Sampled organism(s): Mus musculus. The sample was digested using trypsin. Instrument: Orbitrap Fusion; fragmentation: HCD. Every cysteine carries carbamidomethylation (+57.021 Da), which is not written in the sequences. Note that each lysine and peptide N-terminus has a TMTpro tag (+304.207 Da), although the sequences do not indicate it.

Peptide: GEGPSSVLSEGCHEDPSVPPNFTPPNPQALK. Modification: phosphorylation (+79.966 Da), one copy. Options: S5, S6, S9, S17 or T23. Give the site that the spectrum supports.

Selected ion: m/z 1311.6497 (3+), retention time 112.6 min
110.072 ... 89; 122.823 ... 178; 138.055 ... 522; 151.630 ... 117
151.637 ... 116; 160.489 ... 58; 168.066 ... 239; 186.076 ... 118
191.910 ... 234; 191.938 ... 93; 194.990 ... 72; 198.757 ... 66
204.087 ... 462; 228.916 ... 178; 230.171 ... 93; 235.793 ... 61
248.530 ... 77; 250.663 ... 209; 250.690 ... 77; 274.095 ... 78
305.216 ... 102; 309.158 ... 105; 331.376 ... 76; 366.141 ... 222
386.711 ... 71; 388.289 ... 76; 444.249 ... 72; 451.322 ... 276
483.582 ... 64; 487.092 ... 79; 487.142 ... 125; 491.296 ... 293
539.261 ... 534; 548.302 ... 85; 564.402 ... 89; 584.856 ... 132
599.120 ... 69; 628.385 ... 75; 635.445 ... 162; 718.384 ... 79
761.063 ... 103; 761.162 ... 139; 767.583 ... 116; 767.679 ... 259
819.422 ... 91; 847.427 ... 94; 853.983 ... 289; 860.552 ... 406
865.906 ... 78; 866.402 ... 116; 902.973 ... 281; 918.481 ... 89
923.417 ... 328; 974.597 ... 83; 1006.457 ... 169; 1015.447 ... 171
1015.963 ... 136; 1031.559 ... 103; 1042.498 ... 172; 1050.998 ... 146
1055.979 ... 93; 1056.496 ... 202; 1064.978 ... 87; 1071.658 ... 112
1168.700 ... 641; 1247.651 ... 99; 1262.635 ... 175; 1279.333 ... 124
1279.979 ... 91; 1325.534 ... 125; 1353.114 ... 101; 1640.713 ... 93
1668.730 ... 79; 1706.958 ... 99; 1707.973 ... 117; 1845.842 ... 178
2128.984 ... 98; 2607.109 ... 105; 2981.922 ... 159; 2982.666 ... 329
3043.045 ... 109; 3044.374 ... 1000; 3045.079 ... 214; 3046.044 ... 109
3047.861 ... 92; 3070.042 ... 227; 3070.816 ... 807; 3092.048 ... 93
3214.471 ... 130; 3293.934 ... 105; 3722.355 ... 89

The peptide is GEGPSSVLSEGCHEDPSVPPNFT(ph)PPNPQALK; the site is T23. y13++ at 902.973, b17++ at 1015.447 and b18 at 2128.984 can be explained by T23 but not by S17. Agreement with y13++ at 902.973, b15++ at 923.417 and b15 at 1845.842 is found for T23 but not for S9. For y13++ at 902.973, b15++ at 923.417 and b15 at 1845.842, T23 gives a match and placement on S6 gives none.

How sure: 99%
Assignments: Imm-H = 110.07; intact tag = 305.22; internal PPN = 309.16; y1 = 451.32; b3 = 548.30; y2 = 564.40; y8++ = 584.86; y3 = 635.45; b6 = 819.42; y13-H3PO4++ = 853.98; y5 = 860.55; b14++ = 865.91; b14++ isotope = 866.40; y13++ = 902.97; b7 = 918.48; b15++ = 923.42; y6 = 974.60; b17-H2O++ = 1006.46; b17++ = 1015.45; b8 = 1031.56; b18-H2O++ = 1055.98; b18++ = 1064.98; y7 = 1071.66; y8 = 1168.70; b10 = 1247.65; b28-H2O++ = 1640.71; y13-H3PO4 = 1706.96; y13-H3PO4 isotope = 1707.97; b15 = 1845.84; b18 = 2128.98